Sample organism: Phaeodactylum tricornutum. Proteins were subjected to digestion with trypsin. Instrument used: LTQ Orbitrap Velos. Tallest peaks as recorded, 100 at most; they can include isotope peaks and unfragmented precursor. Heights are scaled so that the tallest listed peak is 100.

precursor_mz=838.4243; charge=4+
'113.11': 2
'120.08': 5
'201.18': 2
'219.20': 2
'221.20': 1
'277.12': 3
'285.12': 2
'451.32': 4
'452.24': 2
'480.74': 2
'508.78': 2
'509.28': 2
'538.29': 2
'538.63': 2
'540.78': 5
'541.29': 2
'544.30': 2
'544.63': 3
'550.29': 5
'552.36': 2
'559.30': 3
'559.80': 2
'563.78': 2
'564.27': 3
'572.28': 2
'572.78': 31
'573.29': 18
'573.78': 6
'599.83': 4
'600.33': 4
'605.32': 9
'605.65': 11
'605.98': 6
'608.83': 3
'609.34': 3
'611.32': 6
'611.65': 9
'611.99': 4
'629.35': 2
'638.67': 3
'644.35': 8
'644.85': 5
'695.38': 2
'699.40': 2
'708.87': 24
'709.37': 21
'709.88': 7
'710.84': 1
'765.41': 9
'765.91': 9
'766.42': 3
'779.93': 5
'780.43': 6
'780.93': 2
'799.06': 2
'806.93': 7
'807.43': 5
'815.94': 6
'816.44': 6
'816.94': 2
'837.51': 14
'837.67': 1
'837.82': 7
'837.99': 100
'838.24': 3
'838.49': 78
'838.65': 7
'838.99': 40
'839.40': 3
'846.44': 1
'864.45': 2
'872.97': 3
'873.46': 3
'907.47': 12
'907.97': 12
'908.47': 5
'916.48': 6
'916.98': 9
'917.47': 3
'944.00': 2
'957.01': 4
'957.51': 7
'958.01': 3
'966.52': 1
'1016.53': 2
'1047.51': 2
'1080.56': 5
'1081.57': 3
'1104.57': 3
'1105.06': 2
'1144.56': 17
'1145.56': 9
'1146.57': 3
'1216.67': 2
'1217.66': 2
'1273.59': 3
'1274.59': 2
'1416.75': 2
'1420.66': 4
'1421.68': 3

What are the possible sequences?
{"(+304.21)-AFHENLTVAEITNSVFEPSNM(+15.99)M(+15.99)TK(+304.21)": "confident, 99%"}

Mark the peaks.
451.32 (y1), 552.36 (y2), 699.40 (y3), 846.44 (y4), 480.74 (y5²⁺), 1047.51 (y6), 1144.56 (y7), 572.78 (y7²⁺), 1273.59 (y8), 1420.66 (y9), 710.84 (y9²⁺), 452.24 (b5²⁺), 1016.53 (b6), 508.78 (b6²⁺), 559.30 (b7²⁺), 1216.67 (b8), 608.83 (b8²⁺), 644.35 (b9²⁺), 1416.75 (b10), 708.87 (b10²⁺), 765.41 (b11²⁺), 815.94 (b12²⁺), 872.97 (b13²⁺), 916.48 (b14²⁺), 1080.56 (y7-CH4SO), 540.78 (y7-CH4SO²⁺), 563.78 (y7-H2O²⁺), 564.27 (y7-NH3²⁺), 550.29 (b7-H2O²⁺), 599.83 (b8-H2O²⁺), 806.93 (b12-H2O²⁺), 864.45 (b13-NH3²⁺), 907.47 (b14-H2O²⁺), 957.01 (b15-H2O²⁺), 957.51 (b15-NH3²⁺), 277.12 (internal FE), 113.11 (tag reporter), 509.28 (b6²⁺ isotope), 541.29 (y7-CH4SO²⁺ isotope), 559.80 (b7²⁺ isotope), 573.29 (y7²⁺ isotope), 573.78 (y7²⁺ 2nd isotope), 600.33 (b8-H2O²⁺ isotope), 609.34 (b8²⁺ isotope), 644.85 (b9²⁺ isotope), 709.37 (b10²⁺ isotope), 709.88 (b10²⁺ 2nd isotope), 765.91 (b11²⁺ isotope), 807.43 (b12-H2O²⁺ isotope), 816.44 (b12²⁺ isotope), 816.94 (b12²⁺ 2nd isotope), 907.97 (b14-H2O²⁺ isotope), 908.47 (b14-H2O²⁺ 2nd isotope), 916.98 (b14²⁺ isotope), 958.01 (b15-NH3²⁺ isotope), 1081.57 (y7-CH4SO isotope), 1145.56 (y7 isotope), 1146.57 (y7 2nd isotope), 1274.59 (y8 isotope)

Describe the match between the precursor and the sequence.
By calculation the m/z is 838.4269, which means an error of -3.1 ppm.

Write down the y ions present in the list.
y1, y2, y3, y4, y5, y6, y7, y8 and y9.